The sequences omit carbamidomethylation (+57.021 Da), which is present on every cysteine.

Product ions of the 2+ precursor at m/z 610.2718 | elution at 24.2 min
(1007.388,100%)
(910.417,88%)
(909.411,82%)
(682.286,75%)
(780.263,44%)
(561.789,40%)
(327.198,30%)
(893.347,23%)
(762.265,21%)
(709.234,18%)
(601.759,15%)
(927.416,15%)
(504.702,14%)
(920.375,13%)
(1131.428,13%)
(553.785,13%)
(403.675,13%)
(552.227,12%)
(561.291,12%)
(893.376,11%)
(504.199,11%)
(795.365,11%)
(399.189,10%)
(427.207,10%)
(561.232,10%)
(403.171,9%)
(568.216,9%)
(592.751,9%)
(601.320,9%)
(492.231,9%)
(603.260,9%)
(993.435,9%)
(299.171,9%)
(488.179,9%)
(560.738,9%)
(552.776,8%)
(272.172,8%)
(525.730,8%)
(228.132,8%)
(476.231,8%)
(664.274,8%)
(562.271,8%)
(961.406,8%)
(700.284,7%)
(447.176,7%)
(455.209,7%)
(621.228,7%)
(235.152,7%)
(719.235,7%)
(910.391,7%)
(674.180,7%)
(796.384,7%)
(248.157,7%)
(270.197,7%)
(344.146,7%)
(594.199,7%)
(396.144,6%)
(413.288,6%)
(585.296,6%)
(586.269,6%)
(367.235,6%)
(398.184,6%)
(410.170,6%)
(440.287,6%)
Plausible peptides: {"VINLADS[Phospho]HDR": 0.99}
Modified residues: phosphorylation on S7 | Chemical formula: C47H79N16O20P | Calculated monoisotopic mass: 1218.5394 Da | Organism: Homo sapiens | Neutral mass: 1218.529 Da | Termini: one end was not made by the enzyme
Identified fragments: 1007.39: y8, 910.42: y8-H3PO4 isotope, 909.41: y8-H3PO4, 682.29: y6-H3PO4, 780.26: y6, 327.20: b3, 893.35: y7, 709.23: y5, 601.76: precursor-NH3^2, 552.23: y9-NH3^2, 561.29: precursor-H3PO4^2, 504.20: y8^2, 795.37: y7-H3PO4, 427.21: y3, 299.17: int. NLA, 560.74: y9^2, 228.13: int. IN, 447.18: y7^2, 455.21: y8-H3PO4^2, 594.20: y4, 398.18: y7-H3PO4^2, 440.29: b4

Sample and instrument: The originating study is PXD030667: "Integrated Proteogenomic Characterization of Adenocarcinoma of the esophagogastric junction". Sample organism: Homo sapiens. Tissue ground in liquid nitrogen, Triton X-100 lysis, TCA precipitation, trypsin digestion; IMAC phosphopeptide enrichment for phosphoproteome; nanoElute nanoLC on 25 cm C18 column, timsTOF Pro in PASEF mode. Proteins were subjected to digestion with trypsin.